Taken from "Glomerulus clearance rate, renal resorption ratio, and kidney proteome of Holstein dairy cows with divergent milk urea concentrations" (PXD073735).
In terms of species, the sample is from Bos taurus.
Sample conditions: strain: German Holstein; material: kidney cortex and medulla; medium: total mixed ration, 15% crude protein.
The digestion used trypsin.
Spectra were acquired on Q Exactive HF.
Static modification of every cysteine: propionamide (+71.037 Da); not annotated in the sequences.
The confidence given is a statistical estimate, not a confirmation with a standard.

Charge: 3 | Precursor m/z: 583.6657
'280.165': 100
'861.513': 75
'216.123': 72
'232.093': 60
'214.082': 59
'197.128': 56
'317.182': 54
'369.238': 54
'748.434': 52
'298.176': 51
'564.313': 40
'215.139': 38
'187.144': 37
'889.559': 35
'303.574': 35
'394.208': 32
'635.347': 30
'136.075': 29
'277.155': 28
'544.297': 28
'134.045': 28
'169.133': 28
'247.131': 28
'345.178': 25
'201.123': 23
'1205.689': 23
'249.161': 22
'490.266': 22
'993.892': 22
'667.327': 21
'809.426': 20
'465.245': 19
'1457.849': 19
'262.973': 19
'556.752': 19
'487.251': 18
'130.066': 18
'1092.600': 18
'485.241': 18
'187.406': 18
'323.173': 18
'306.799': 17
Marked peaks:
  134.045 y1 +D
  247.131 y2 +L
  544.297 y5 +PVT
  232.093 b3 +SSG
  345.178 b4 +L
  809.426 b10
  1092.600 b13 +VAL
  1205.689 b14 +L
  214.082 b3-H2O
  317.182 a4
  280.165 internal PVT-H2O
  298.176 internal PVT
  323.173 internal PPGA
  394.208 internal PPGAA
  465.245 internal PPGAAA
Best hit: SSGLPPGAAAVALLPVTLD (fairly high, 90%)
Theoretical neutral mass: 1747.9720 Da
Precursor error: +1.9 ppm
Intensity explained: 39%
Backbone bonds with an ion: 7 of 18
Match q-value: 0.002
Measured neutral mass: 1747.975 Da
Specificity: one end was not made by the enzyme
Order not shown by the fragments: S1-G3, P5-A10, V11-L13, P15-T17